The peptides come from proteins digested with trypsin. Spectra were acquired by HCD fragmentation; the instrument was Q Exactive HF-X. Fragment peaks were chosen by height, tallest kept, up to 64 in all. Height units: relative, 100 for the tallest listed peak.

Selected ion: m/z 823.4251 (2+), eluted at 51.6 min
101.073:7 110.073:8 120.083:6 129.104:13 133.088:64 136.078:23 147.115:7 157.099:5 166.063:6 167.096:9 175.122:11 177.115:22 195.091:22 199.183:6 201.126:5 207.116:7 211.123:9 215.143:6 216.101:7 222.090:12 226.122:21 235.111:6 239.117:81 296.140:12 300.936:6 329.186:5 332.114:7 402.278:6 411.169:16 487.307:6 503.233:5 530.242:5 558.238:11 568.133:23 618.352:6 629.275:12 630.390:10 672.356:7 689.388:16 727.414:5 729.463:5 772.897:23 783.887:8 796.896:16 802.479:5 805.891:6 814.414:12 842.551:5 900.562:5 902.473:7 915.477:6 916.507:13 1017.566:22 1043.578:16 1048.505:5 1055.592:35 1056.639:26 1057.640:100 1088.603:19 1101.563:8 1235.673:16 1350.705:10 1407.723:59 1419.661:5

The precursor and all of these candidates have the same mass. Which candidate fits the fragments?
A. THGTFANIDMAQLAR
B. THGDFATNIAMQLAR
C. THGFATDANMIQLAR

B, which is THGDFATNIAMQLAR.

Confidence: near certain, 99%
Annotation:
101.073: immonium Q
110.073: immonium H
120.083: immonium F
175.122: y1
211.123: a2
239.117: b2
296.140: b3
329.186: internal TNI
411.169: b4
487.307: y4
530.242: a5
558.238: b5
618.352: y5
629.275: b6
672.356: y6-NH3
689.388: y6
772.897: y14^2
802.479: y7
814.414: precursor-H2O^2
1017.566: y9
1088.603: y10
1235.673: y11
1350.705: y12
1407.723: y13